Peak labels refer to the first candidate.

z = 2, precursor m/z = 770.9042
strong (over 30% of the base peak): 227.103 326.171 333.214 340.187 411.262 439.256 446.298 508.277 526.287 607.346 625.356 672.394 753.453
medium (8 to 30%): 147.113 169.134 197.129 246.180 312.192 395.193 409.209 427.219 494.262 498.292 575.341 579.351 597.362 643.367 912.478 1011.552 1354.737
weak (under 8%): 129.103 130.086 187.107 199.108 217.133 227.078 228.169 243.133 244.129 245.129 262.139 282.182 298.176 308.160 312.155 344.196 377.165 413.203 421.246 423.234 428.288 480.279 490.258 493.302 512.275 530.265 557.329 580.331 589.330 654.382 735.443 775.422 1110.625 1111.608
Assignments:
| m/z | ion |
|---|---|
| 129.103 | y1-H2O |
| 130.086 | y1-NH3 |
| 147.113 | y1 |
| 244.129 | y2-H2O |
| 262.139 | y2 |
| 377.165 | y3 |
| 427.219 | b8^2+ |
| 490.258 | y4 |
| 526.287 | b10^2+ |
| 530.265 | b5 |
| 589.330 | y5 |
| 775.422 | y7 |
| 912.478 | y8 |
| 1011.552 | y9 |
| 1110.625 | y10 |
| 1354.737 | y12 |
Proposed peptide: GEPFVVHSVVLDDK
Probability correct: 0.99
Modifications: none
Formula: C70H109N17O22
Calculated monoisotopic mass: 1539.7933 Da
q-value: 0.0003
Protein match: Nuclear pore membrane glycoprotein 210 (LOC113491631, A0A7E5V897)
Protein's organism: Trichoplusia ni
Observed mass: 1539.794 Da

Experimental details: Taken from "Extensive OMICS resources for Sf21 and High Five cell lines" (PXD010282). The study covers Spodoptera frugiperda and Trichoplusia ni. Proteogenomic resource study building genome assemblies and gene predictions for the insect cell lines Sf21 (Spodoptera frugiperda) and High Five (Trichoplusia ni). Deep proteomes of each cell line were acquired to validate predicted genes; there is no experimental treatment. Sample details: strain: High Five; material: cells; extract: tryptic peptides, high pH reversed-phase prefractionated; method: MaxQuant Andromeda peak list, HCD FTMS. Proteins were subjected to digestion with trypsin. The peak lists were processed by MaxQuant, which moves fragments of known charge to their 1+ m/z.